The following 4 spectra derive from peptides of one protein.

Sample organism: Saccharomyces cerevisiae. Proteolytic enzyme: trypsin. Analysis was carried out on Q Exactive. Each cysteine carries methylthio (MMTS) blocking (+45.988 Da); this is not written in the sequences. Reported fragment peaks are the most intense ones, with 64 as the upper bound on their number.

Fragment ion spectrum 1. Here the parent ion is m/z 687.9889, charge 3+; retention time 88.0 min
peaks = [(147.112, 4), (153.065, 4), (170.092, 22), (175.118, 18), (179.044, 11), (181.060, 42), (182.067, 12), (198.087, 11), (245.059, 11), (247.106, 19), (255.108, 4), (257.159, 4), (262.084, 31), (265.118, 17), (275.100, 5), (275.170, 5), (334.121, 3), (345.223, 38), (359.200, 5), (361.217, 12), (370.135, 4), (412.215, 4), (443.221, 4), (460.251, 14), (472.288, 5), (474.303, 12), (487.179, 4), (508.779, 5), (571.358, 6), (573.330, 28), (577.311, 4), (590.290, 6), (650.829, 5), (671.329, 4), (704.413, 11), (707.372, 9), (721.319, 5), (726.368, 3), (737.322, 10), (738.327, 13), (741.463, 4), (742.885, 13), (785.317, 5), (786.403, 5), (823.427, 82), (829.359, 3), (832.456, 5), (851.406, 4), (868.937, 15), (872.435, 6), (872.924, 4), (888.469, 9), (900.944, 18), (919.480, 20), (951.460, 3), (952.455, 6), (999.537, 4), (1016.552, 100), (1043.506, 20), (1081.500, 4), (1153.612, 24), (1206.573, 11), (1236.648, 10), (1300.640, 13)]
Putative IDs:
1. NM(ox)GGDSAIM(ox)HPSQMVISVR | 99%
Peaks accounted for: 175.118 = y1; 361.217 = y3; 474.303 = y4; 704.413 = y6; 832.456 = y7; 460.251 = y8²⁺; 1016.552 = y9; 508.779 = y9²⁺; 1153.612 = y10; 577.311 = y10²⁺; 1300.640 = y11; 650.829 = y11²⁺; 707.372 = y12²⁺; 742.885 = y13²⁺; 786.403 = y14²⁺; 872.435 = y16²⁺; 900.944 = y17²⁺; 262.084 = b2; 257.159 = y2-NH3; 999.537 = y9-NH3; 1236.648 = y11-CH4SO; 868.937 = y17-CH4SO²⁺; 198.087 = b2-CH4SO; 245.059 = b2-NH3; 255.108 = b3-CH4SO

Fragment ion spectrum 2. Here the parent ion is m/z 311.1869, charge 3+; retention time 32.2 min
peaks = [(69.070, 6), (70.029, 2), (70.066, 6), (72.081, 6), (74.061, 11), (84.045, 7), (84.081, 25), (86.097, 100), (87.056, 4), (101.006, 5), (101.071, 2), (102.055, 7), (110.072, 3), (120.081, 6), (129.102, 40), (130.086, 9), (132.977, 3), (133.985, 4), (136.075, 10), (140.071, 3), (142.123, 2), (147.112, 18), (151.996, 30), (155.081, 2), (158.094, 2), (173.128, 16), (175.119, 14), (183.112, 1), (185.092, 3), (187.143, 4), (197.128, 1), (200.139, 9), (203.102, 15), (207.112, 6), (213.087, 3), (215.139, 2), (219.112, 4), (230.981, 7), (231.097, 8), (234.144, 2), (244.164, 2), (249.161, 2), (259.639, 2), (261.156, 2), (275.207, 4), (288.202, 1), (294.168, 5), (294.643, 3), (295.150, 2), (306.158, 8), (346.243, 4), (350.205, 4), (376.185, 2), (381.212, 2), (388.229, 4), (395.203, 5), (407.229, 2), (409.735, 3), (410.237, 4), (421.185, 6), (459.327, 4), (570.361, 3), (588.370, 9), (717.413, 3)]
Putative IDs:
1. ITEELAKK | 99%
Peaks accounted for: 147.112 = y1; 74.061 = y1²⁺; 275.207 = y2; 346.243 = y3; 459.327 = y4; 588.370 = y5; 717.413 = y6; 409.735 = y7²⁺; 215.139 = b2; 129.102 = y1-H2O; 130.086 = y1-NH3; 570.361 = y5-H2O; 350.205 = y6-H2O²⁺; 197.128 = b2-H2O; 187.143 = a2; 84.045 = immonium E-H2O; 84.081 = immonium K-NH3; 86.097 = immonium L/I; 102.055 = immonium E

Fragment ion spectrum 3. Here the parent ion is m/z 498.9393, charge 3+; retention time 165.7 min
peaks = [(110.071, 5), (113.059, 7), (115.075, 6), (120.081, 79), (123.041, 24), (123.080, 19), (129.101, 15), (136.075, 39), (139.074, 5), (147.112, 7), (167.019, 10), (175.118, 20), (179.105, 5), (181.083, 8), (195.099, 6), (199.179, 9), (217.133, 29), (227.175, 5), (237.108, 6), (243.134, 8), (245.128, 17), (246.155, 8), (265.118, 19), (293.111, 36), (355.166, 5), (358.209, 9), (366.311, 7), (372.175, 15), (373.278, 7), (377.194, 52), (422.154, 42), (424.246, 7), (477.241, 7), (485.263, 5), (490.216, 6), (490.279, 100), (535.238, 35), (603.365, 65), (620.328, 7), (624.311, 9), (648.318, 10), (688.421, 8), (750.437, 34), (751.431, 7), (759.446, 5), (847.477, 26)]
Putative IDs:
1. YEELIPFLLMAR | 99%
Peaks accounted for: 175.118 = y1; 246.155 = y2; 377.194 = y3; 490.279 = y4; 603.365 = y5; 750.437 = y6; 847.477 = y7; 424.246 = y7²⁺; 293.111 = b2; 422.154 = b3; 535.238 = b4; 648.318 = b5; 265.118 = a2; 620.328 = a5; 199.179 = internal LI-CO; 217.133 = internal PF-CO; 227.175 = internal LI; 243.134 = internal EL; 245.128 = internal PF; 358.209 = internal IPF; 372.175 = internal EEL; 120.081 = immonium F; 136.075 = immonium Y

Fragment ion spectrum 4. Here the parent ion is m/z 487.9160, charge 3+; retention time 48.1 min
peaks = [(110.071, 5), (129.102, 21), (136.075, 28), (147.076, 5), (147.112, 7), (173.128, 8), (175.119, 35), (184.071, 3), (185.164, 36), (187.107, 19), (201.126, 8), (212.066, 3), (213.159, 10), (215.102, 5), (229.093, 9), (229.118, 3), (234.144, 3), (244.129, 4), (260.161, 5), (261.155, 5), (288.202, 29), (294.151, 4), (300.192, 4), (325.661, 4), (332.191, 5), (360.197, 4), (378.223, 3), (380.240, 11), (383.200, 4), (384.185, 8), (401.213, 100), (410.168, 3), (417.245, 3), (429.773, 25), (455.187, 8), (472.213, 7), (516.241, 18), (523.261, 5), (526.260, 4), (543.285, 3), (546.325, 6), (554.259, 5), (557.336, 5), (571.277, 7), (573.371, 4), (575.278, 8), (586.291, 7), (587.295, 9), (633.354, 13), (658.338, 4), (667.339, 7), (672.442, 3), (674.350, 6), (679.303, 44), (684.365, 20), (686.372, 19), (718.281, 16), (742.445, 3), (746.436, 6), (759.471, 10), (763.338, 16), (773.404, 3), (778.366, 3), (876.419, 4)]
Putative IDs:
1. IVKDNNVYDPER | 99%
Peaks accounted for: 175.119 = y1; 401.213 = y3; 516.241 = y4; 679.303 = y5; 778.366 = y6; 213.159 = b2; 684.365 = b6; 383.200 = y3-H2O; 384.185 = y3-NH3; 667.339 = b6-NH3; 571.277 = b10-NH3²⁺; 185.164 = a2; 229.093 = internal NN; 244.129 = internal KD; 472.213 = internal KDNN; 136.075 = immonium Y

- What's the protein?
  Clathrin heavy chain (CHC1, P22137).